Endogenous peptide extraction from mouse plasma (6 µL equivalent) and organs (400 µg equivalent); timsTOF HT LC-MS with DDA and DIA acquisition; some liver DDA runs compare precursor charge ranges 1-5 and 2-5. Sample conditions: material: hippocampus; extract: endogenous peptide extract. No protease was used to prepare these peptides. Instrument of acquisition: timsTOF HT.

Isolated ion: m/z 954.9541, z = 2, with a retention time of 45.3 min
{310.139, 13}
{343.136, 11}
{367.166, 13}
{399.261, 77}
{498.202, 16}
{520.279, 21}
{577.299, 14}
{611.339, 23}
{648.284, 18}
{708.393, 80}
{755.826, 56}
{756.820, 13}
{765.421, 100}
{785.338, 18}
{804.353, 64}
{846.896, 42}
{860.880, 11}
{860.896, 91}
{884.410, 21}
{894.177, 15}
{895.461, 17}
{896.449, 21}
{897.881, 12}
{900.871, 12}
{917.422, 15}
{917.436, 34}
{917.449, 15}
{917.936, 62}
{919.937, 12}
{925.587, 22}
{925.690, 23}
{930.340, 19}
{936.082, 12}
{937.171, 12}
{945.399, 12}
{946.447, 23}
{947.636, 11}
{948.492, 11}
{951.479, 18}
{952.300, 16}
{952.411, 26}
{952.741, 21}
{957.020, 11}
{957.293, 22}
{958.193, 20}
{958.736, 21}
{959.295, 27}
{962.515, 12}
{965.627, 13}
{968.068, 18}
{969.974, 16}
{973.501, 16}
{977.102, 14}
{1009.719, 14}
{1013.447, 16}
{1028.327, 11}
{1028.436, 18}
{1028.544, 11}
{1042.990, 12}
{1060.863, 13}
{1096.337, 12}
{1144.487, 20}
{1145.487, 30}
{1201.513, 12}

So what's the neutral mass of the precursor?
The neutral mass is 1907.894 Da, from (m/z − 1.00728) × 2.

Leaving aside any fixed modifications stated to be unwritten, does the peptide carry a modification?
The answer is no.

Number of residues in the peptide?
It has 17 residues.

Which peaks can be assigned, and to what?
y4 399.261, y6 +PD 611.339, y7 +P 708.393, y8 +G 765.421, y9 +M 896.449, b5 648.284, b6 +H 785.338, b7 +V 884.410, b8 +E 1013.447, b9 +M 1144.487, b10 +G 1201.513, b13++ +PPD 755.826, b14++ +P 804.353, b15++ +I 860.896, b16++ +L 917.436, b3-H2O 343.136, parent-NH3++ 946.447, PPD internal 310.139, PPDPI internal 520.279, b16++ M+1 917.936

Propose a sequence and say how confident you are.
SSWWTHVEMGPPDPILG (prob. 99%)

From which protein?
Aspartate aminotransferase, mitochondrial (Got2, P05202), residues 30 to 46.

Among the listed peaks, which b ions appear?
b5, b6, b7, b8, b9, b10, b13, b14, b15 and b16.

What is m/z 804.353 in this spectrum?
The annotation at m/z 804.353 is b14++, which stands for the first 14 residues (SSWWTHVEMGPPDP), charge 2+.